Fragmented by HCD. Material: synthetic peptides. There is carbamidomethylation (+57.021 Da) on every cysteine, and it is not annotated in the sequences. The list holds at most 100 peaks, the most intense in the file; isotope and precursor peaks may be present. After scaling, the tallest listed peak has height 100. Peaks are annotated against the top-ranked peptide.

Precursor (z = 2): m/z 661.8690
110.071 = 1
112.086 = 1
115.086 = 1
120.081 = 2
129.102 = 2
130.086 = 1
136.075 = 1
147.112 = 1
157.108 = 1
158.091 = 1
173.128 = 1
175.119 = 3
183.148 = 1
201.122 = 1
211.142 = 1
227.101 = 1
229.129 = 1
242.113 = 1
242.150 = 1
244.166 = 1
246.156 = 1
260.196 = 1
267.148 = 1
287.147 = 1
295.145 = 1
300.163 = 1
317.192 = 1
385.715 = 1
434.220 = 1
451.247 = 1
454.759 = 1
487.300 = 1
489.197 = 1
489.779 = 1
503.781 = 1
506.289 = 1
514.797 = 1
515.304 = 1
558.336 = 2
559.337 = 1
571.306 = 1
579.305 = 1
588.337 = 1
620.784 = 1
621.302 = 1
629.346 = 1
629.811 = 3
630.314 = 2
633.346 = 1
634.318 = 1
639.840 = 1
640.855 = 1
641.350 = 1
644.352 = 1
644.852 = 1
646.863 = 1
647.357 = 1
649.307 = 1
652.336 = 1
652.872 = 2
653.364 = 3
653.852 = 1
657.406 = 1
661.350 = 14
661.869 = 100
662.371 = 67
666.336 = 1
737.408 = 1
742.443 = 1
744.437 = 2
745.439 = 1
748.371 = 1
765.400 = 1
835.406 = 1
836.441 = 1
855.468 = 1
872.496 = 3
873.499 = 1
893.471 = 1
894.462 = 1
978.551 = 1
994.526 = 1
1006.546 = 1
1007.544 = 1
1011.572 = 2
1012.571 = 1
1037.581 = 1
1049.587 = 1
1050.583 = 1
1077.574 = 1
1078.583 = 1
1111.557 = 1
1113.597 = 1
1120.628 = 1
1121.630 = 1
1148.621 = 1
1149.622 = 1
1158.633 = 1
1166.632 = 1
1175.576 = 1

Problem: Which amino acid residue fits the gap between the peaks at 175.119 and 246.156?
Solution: The gap is 71.037, which matches alanine (A), residue mass 71.037.

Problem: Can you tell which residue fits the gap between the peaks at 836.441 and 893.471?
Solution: The gap amounts to 57.030; the matching residue is glycine (G) at residue mass 57.021.

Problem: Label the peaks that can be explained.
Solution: immonium R-NH3 (112.09), immonium F (120.08), y(1)-H2O (157.11), y(1)-NH3 (158.09), y(1) (175.12), y(2)-NH3 (229.13), int(AGL) (242.15), y(2) (246.16), a(2) (267.15), b(2) (295.15), y(3)-NH3 (300.16), y(3) (317.19), b(3)-NH3 (434.22), b(3) (451.25), y(5) (487.30), b(9)++ (503.78), y(10)-NH3++ (506.29), y(10)++ (514.80), y(6) (558.34), y(6) 13C (559.34), b(4) (579.31), y(11)++ (588.34), b(5)-NH3 (649.31), precursor-H2O++ (652.87), precursor-NH3++ (653.36), y(7) (657.41), precursor++ (661.87), precursor++ 13C (662.37), b(5) (666.34), a(6) (737.41), y(8) (744.44), y(8) 13C (745.44), b(6)-NH3 (748.37), b(6) (765.40), b(7) (836.44), y(9)-NH3 (855.47), y(9) (872.50), y(9) 13C (873.50), b(8) (893.47), a(9) (978.55), b(9) (1006.55), b(9) 13C (1007.54), y(10)-NH3 (1011.57), y(10)-NH3 13C (1012.57), a(10) (1049.59), a(10) 13C (1050.58), b(10) (1077.57), b(10) 13C (1078.58), a(11) (1120.63), a(11) 13C (1121.63), b(11) (1148.62), b(11) 13C (1149.62), y(11)-NH3 (1158.63)

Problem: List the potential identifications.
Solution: FFRQSVAGLAAR (confidence 0.99)

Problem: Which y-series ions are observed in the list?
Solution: y1, y2, y3, y5, y6, y7, y8, y9, y10 and y11.